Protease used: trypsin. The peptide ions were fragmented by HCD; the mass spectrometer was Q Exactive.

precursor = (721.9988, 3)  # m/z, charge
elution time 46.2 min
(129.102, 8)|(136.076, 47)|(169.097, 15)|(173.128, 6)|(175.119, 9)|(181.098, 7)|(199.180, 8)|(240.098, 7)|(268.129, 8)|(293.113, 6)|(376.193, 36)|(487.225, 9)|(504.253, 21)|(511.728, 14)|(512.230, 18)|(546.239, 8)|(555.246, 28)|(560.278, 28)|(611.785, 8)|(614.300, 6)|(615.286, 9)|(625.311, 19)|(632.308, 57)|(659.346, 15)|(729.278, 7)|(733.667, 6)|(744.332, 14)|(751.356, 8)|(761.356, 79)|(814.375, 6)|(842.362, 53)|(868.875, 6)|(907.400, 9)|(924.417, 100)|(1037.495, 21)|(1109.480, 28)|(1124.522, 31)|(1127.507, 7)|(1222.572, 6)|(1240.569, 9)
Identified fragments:
- imm. Y, 136.076
- y1, 175.119
- internal YE, 293.113
- y3, 376.193
- y4-NH3, 487.225
- y4, 504.253
- b9-H2O^2+, 511.728
- b4, 512.230
- b10-H2O^2+, 555.246
- b11-H2O^2+, 611.785
- y5-H2O, 614.300
- y5-NH3, 615.286
- b5, 625.311
- y5, 632.308
- y6-NH3, 744.332
- y6, 761.356
- b7, 842.362
- y7-NH3, 907.400
- y7, 924.417
- y8, 1037.495
- b10-H2O, 1109.480
- y9, 1124.522
- b10, 1127.507
- b11-H2O, 1222.572
- b11, 1240.569
Sequence: IC(+57.02)THLGC(+57.02)PTSLYEQQSNR
Posterior probability: 0.99
Could also be: none
Mods: carbamidomethylation on C2 and carbamidomethylation on C7 | Elemental formula: C89H142N28O31S2 | Mass error: -4.2 ppm | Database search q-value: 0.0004 | Neutral mass: 2162.975 Da | Stretches of unproven order: I1-H4, G6-C7, P8-T9, S16-N17